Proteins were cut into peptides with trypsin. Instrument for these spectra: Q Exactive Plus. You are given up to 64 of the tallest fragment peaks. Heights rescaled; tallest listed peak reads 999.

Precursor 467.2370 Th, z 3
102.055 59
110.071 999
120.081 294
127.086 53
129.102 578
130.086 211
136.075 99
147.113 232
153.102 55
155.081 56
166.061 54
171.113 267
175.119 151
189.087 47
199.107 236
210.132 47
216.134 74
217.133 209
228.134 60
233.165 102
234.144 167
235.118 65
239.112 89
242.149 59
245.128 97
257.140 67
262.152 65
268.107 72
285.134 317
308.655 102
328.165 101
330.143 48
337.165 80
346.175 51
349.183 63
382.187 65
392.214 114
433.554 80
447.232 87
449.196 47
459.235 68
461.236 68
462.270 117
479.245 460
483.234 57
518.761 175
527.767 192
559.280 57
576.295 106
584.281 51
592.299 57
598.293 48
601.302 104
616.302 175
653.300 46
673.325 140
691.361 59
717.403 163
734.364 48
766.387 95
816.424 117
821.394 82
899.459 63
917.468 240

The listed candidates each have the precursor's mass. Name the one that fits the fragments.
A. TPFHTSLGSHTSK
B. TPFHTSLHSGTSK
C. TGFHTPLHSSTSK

Best fit: B

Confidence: firm
Fragment matches:
- imm. H, 110.071
- y1-H2O+, 129.102
- y5+, 479.245
- int. FH, 285.134
- imm. F, 120.081
- a2+, 171.113
- y9+, 917.468
- b2+, 199.107
- y1+, 147.113
- y1-NH3+, 130.086
- int. PF-CO, 217.133
- y10++, 527.767
- y10-H2O++, 518.761
- y6+, 616.302
- y2+, 234.144
- y8+, 816.424
- y4+, 392.214
- y11++, 601.302
- y6++, 308.655
- b3-H2O+, 328.165
- int. PF, 245.128
- b7-H2O+, 766.387
- int. HT, 239.112
- y12+++, 433.554
- y2-H2O+, 216.134
- y9++, 459.235
- b8++, 461.236
- int. FH-CO, 257.140
- int. PFH, 382.187
- y9-H2O+, 899.459
- y11-H2O++, 592.299
- b4+, 483.234
- b5+, 584.281
- b3+, 346.175
- y6-H2O+, 598.293
- int. TS, 189.087
- b6-H2O+, 653.300